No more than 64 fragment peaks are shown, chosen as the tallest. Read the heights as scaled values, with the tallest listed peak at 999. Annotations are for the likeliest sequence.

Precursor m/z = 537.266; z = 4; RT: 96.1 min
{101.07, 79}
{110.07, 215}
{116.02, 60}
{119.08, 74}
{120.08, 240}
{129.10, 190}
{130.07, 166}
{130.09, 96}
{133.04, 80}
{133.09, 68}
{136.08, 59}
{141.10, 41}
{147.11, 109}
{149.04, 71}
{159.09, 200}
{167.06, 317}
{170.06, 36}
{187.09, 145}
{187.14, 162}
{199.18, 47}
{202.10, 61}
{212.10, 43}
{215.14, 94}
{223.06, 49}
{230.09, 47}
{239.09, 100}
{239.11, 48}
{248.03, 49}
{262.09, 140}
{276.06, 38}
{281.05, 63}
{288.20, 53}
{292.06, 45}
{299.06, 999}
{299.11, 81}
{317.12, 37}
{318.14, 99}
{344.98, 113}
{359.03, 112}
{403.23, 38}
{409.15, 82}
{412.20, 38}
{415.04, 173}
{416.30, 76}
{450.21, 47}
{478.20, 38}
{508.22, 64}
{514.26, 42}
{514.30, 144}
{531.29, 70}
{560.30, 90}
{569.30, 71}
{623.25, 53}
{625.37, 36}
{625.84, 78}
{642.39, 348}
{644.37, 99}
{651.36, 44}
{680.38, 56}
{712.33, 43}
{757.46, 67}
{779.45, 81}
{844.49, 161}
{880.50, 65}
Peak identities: Imm-Q = 101.07, Imm-H = 110.07, Imm-F = 120.08, y1-18 = 129.10, y1-17 = 130.09, Imm-C(cam) = 133.04, y1 = 147.11, b2 = 262.09, b3 = 409.15, y3 = 416.30, b4 = 508.22, y9-18^2+ = 560.30, y9^2+ = 569.30, b5 = 623.25, y5-17 = 625.37, y10^2+ = 625.84, y5 = 642.39, y6 = 779.45, y7 = 880.50
First choice: TC[Carbamidomethyl]FVDC[Carbamidomethyl]LIEQTHPEIRK
Estimated probability: 0.99
Alternative assignments: none found
Theoretical neutral mass: 2145.0347 Da | Matched intensity: 32% | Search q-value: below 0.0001 | Organism: Mus musculus | Measured neutral mass: 2145.035 Da

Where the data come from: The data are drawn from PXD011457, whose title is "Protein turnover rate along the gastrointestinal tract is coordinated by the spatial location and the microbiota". organism=Mus musculus. Sample details: fraction: SAX fraction pH 11. Cleaved with trypsin. The method of fragmentation was HCD.